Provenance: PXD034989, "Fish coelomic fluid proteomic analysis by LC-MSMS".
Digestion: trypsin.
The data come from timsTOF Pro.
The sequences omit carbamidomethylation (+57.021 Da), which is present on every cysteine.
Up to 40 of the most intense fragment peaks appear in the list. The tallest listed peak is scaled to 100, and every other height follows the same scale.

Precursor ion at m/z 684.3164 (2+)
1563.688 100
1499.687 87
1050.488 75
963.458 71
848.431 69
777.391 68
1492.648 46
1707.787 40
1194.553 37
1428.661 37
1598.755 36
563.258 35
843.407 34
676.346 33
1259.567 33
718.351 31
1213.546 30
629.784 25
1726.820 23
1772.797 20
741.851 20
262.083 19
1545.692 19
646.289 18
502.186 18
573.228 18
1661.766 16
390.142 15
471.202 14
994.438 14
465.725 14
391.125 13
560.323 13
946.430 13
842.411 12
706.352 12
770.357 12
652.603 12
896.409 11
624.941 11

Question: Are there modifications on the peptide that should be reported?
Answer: The answer is no.

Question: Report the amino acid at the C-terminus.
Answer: R (arginine).

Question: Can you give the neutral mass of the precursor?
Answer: 1366.618 Da, found by subtracting 1.00728 from the m/z and multiplying the difference by 2.

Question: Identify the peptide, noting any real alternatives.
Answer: GPYSDATLECVR - 99%

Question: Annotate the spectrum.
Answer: 502.19 = b5-H2O, 563.26 = y4, 573.23 = b6-H2O, 676.35 = y5, 777.39 = y6, 848.43 = y7, 946.43 = y8-NH3, 963.46 = y8, 1050.49 = y9, 1213.55 = y10

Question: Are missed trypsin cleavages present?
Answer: Missed cleavages: none.

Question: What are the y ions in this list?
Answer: y4, y5, y6, y7, y8, y9 and y10.

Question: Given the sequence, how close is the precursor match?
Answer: Theory gives m/z 684.3166; the error is then -0.3 ppm.